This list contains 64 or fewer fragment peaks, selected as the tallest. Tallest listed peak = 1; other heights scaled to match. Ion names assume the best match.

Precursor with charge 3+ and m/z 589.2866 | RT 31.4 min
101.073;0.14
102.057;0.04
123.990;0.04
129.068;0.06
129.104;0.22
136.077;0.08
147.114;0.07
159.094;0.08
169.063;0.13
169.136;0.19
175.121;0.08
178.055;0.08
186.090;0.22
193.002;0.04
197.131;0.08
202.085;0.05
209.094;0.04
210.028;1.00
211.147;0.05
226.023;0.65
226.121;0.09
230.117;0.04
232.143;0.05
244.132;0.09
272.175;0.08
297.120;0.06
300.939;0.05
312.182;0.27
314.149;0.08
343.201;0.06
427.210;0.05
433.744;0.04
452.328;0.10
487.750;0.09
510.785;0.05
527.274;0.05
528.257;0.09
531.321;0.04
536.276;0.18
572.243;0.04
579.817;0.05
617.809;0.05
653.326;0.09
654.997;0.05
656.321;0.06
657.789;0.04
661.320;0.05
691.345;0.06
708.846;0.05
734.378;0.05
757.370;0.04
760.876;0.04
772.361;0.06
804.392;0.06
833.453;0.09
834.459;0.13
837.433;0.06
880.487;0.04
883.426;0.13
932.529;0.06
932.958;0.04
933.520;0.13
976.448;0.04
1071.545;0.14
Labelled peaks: y1 (175.121), y2 (272.175), y7 (837.433), y8^2 (487.750), y9 (1071.545), y9^2 (536.276), y10^2 (617.809), y11^2 (653.326), y13^2 (760.876), y14^2 (804.392), y9-H2O^2 (527.274), y12-NH3^2 (708.846), p^2 (883.426), Q immonium (101.073), E immonium (102.057), Y immonium (136.077)
Candidate peptides:
1. SASSQAYPHGEHEIPR [99%]
Modifications: none
Formula: C75H112N24O26
Calculated mass: 1764.8180 Da
Explained intensity: 21%
Backbone bonds with an ion: 9 of 15
Neutral mass: 1764.838 Da
Order taken from the database: S1-A2, S4-Q5, G10-I14

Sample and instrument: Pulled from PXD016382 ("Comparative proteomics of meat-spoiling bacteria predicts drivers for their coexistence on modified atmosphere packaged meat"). Sample details: material: bacterial cells; medium: meat simulation medium; time: exponential growth phase. Proteolytic enzyme: trypsin. Note that the data were acquired on Q Exactive HF-X with HCD fragmentation.